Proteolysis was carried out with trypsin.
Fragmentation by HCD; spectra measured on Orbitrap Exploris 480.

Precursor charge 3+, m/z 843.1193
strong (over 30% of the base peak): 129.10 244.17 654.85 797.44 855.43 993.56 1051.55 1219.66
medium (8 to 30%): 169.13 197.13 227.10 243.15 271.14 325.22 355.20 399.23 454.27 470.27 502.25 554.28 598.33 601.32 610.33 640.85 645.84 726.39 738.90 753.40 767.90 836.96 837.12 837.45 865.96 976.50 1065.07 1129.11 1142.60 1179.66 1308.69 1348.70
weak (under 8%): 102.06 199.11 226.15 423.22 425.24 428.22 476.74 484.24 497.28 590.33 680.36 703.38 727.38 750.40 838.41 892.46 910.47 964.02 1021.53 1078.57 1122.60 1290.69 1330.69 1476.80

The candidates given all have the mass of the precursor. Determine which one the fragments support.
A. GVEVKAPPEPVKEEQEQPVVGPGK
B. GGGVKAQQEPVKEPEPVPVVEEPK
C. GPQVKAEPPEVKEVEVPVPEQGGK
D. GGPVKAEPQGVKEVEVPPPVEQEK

B (GGGVKAQQEPVKEPEPVPVVEEPK).

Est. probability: 99%
Fragment ions: 102.06 (imm. E), 129.10 (y1-H2O), 169.13 (int(PV-CO)), 197.13 (int(PV)), 199.11 (int(EP-CO)), 226.15 (y2-H2O), 227.10 (int(EP)), 243.15 (a4), 244.17 (y2), 271.14 (b4), 325.22 (int(PVK)), 355.20 (y3-H2O), 423.22 (int(PEPV)), 425.24 (int(PVVE)), 428.22 (b9++), 454.27 (int(EPVK)), 470.27 (b6), 476.74 (b10++), 484.24 (y4-H2O), 497.28 (y9++), 502.25 (y4), 554.28 (int(PVVEE)), 590.33 (b12++), 598.33 (b7), 601.32 (y5), 610.33 (y11++), 645.84 (b13-H2O++), 654.85 (b13++), 680.36 (int(PVKEPE)), 703.38 (b14++), 726.39 (b8), 738.90 (y13++), 767.90 (b15++), 797.44 (y7), 836.96 (y15++), 837.45 (precursor-NH3+++), 838.41 (b9-NH3), 855.43 (b9), 865.96 (b17++), 964.02 (b19++), 993.56 (y9), 1051.55 (b11), 1065.07 (y19++), 1122.60 (y10), 1129.11 (y20++), 1142.60 (b22++), 1179.66 (b12), 1219.66 (y11), 1290.69 (b13-H2O), 1308.69 (b13), 1330.69 (y12-H2O), 1348.70 (y12), 1476.80 (y13)